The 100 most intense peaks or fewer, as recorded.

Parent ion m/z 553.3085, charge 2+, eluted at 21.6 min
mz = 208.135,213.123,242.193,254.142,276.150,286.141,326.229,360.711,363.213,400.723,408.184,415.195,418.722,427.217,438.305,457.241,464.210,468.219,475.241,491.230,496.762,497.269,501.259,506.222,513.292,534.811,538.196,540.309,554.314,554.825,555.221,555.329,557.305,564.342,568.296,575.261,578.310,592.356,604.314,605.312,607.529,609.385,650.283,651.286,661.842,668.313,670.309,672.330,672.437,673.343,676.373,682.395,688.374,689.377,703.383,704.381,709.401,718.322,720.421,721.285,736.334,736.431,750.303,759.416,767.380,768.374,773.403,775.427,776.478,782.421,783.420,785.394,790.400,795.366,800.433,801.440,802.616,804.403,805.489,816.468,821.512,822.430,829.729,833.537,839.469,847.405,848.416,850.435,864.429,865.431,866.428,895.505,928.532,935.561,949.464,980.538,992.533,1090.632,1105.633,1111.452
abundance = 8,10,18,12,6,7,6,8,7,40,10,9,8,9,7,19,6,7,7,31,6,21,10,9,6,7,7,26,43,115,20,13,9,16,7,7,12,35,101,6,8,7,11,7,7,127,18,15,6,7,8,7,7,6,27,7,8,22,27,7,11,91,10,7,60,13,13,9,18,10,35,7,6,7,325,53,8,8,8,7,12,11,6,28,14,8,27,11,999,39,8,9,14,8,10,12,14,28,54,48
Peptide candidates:
1) IKPVLM(ox)M(ox)NK (confidence 99%)
Mods: oxidation on M6 and oxidation on M7; Calculated monoisotopic mass: 1104.6035 Da; Error: -1.0 ppm; Share of listed intensity explained: 61%; Bonds covered: 6 of 8; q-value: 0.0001; Protein match: Elongation factor 2 (EEF2, P13639); Taxon: Homo sapiens; Neutral mass: 1104.602 Da
Identified fragments: y3 (408.184), b4 (438.305), y4-CH4SO (491.230), y8++ (496.762), y4-NH3 (538.196), y4 (555.221), y5-CH4SO (604.314), y5-CH4SO 13C (605.312), y5 (668.313), y6-CH4SO (703.383), y6-CH4SO 13C (704.381), internal PVLM(ox)M(ox)N (718.322), y6 (767.380), y7-CH4SO (800.433), y7-CH4SO 13C (801.440), y7-NH3 (847.405), y7 (864.429), y7 13C (865.431), y7 13C2 (866.428), b8-CH4SO (895.505), y8-CH4SO (928.532), y8 (992.533)

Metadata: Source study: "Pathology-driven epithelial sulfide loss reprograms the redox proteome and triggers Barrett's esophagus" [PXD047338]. The sample was sourced from Homo sapiens. Recorded for this sample: material: esophageal biopsy. The digesting enzyme was trypsin. The data come from timsTOF Pro 2.